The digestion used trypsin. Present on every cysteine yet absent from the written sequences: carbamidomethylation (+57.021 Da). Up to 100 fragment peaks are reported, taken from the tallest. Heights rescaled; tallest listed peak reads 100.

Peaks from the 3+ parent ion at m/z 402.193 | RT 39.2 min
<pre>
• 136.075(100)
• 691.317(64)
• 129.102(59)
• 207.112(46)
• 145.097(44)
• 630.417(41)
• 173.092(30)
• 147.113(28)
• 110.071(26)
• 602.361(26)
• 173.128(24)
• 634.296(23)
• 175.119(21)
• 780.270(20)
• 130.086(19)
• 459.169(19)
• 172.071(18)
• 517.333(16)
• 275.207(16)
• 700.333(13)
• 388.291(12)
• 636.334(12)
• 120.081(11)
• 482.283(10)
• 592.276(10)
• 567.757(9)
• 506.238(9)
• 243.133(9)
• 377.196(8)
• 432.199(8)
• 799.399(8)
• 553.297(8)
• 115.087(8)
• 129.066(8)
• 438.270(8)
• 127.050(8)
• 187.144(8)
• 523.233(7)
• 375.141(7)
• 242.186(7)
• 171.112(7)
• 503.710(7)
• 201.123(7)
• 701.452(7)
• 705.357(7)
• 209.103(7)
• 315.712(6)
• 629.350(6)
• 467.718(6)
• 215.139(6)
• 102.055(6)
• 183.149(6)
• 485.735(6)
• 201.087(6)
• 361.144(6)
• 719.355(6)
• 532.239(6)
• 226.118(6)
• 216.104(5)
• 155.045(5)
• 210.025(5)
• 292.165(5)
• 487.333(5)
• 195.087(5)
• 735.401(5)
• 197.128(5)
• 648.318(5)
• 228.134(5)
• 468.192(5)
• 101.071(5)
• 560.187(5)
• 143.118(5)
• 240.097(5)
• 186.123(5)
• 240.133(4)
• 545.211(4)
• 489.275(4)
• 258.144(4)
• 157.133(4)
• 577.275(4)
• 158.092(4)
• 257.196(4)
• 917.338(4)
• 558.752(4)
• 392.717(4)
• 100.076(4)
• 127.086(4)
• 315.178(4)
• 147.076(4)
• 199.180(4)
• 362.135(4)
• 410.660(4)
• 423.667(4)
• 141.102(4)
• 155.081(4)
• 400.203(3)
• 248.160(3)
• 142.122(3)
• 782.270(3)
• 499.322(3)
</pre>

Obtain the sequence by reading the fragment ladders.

The neutral mass is 1203.557 Da for the 3+ precursor at m/z 402.193.

y series, C-terminal end first, starting from the mass of water plus a proton (19.018):
y1 147.113: +128.095 = K
y2 275.207: +128.094 = K
y3 438.270: +163.063 = Y
y4 553.297: +115.027 = D
y5 700.333: +147.036 = M(+15.99)
y6 799.399: +99.066 = V
From the final y ion to the whole peptide (MH+): 405.17 = a gap of unknown composition

So far the sequence reads <gap 405.17>VM[Oxidation]DYKK, with masses in place of the unread parts.

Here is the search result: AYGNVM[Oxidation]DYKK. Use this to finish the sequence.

Gap 405.17 -> AYGN (405.165)
Calculated mass 1203.559 Da; observed 1203.557 Da.

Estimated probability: 99%
Matched peaks: 129.102 is y1-H2O | 130.086 is y1-NH3 | 136.075 is Y immonium | 147.113 is y1 | 207.112 is a2 | 257.196 is y2-H2O | 275.207 is y2 | 362.135 is internal VM[Oxidation]D | 400.203 is y6^2+ | 438.270 is y3 | 485.735 is y8^2+ | 553.297 is y4 | 558.752 is y9-NH3^2+ | 636.334 is y5-CH4SO | 700.333 is y5 | 735.401 is y6-CH4SO | 799.399 is y6